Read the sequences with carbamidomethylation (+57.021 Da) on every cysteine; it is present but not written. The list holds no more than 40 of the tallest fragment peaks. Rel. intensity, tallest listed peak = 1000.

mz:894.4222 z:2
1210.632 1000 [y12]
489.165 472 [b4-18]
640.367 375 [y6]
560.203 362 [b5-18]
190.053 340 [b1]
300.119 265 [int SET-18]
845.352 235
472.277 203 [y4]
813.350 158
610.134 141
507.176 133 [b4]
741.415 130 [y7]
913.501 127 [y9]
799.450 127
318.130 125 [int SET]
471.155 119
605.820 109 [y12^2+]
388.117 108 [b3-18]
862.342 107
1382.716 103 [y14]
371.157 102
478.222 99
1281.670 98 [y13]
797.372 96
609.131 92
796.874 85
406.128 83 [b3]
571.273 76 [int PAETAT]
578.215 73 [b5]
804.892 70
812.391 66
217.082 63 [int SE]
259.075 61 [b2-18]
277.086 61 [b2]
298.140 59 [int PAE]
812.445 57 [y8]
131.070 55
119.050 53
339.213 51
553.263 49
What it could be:
- [+42.0106]-M[+15.9949]SETAPAETATPAPVEK: very strong
Modifications: acetylation on the N-terminus and oxidation on M1
Formula: C75H122N18O30S
Calculated monoisotopic mass: 1786.8295 Da
Cleavages seen: 10 of 16
Source protein: Histone H1.5 (H1-5, P16401)
Location: 1-17
Observed mass: 1786.830 Da
Order taken from the database: P6-E8, P12-A13, P14-K17

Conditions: The sample comes from Homo sapiens. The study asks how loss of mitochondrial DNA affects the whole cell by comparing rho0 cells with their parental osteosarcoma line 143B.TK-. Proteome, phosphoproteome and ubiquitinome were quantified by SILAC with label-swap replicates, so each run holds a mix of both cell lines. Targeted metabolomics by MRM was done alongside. The digestion used trypsin. Fragmentation was done with HCD.